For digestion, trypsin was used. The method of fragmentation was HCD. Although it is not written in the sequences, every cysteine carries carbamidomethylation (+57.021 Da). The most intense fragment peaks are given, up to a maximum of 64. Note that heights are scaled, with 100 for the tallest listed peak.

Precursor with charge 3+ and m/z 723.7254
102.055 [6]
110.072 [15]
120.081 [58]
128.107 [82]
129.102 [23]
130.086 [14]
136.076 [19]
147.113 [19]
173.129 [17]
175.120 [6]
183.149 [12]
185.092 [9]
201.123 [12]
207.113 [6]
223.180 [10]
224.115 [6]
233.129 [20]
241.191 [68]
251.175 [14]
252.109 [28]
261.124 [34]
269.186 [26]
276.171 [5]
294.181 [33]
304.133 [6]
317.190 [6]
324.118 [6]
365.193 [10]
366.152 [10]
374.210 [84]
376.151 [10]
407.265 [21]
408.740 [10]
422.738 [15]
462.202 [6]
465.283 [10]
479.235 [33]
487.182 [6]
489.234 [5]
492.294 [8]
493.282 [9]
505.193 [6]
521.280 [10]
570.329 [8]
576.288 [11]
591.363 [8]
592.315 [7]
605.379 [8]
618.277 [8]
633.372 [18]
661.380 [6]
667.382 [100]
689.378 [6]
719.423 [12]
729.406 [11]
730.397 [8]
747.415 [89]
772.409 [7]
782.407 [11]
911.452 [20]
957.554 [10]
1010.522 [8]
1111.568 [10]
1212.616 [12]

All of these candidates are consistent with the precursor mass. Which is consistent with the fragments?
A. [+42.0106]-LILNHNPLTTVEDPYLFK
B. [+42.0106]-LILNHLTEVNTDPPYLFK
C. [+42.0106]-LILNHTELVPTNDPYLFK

Answer: A, [+42.0106]-LILNHNPLTTVEDPYLFK. Count of matched b and y ions: 17 for A, 8 for B and 9 for C.

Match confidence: very strong
Marked peaks:
102.055 E immonium
110.072 H immonium
120.081 F immonium
128.107 a1
129.102 y1-H2O
130.086 y1-NH3
136.076 Y immonium
147.113 y1
173.129 int. TV-CO
201.123 int. TV
224.115 int. NH-CO
233.129 int. PY-CO
241.191 a2
251.175 b2-H2O
252.109 int. NH
261.124 int. PY
269.186 b2
276.171 y2-H2O
294.181 y2
317.190 b5(2+)
365.193 int. LNH
366.152 int. NHN
374.210 b6(2+)
376.151 int. DPY
407.265 y3
422.738 b7(2+)
479.235 int. LNHN
489.234 int. DPYL
505.193 int. EDPY
521.280 int. PYLF
570.329 y4
605.379 a5
633.372 b5
667.382 y5
719.423 a6
729.406 b6-H2O
747.415 b6
782.407 y6
911.452 y7
957.554 b8
1010.522 y8
1111.568 y9
1212.616 y10